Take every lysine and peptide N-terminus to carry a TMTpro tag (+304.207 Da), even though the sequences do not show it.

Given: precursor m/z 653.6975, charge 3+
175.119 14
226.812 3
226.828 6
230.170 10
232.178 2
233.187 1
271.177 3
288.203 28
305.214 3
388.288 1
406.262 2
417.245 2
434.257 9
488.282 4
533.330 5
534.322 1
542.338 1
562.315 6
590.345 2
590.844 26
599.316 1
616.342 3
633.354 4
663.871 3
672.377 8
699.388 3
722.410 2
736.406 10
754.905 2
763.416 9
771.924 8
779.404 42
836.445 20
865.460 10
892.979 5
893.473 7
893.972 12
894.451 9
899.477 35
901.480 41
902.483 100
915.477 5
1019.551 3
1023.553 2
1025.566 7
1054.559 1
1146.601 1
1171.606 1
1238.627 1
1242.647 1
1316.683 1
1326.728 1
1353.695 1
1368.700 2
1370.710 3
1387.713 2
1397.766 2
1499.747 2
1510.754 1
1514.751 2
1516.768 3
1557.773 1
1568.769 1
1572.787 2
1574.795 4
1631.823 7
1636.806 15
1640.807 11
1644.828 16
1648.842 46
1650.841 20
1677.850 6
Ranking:
- EQAKDYQAELR (0.99)
Neutral mass: 1958.071 Da
Stretches of unproven order: none
Matched peaks:
mz,ion
175.119,y(1)+
288.203,y(2)+
417.245,y(3)+
488.282,y(4)+
616.342,y(5)+
779.404,y(6)+
1326.728,y(8)+
663.871,y(8)++
1397.766,y(9)+
699.388,y(9)++
763.416,y(10)++
434.257,b(1)+
562.315,b(2)+
633.354,b(3)+
533.330,b(4)++
590.844,b(5)++
672.377,b(6)++
736.406,b(7)++
771.924,b(8)++
836.445,b(9)++
892.979,b(10)++
271.177,y(2)-NH3+
599.316,y(5)-NH3+
754.905,y(10)-NH3++
406.262,a(1)+
534.322,a(2)+
305.214,tag ion
893.473,b(10)++ isotope
893.972,b(10)++ 2nd isotope

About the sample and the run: The protein sample was treated with trypsin for digestion. Mass spectrometer used: Orbitrap Fusion Lumos.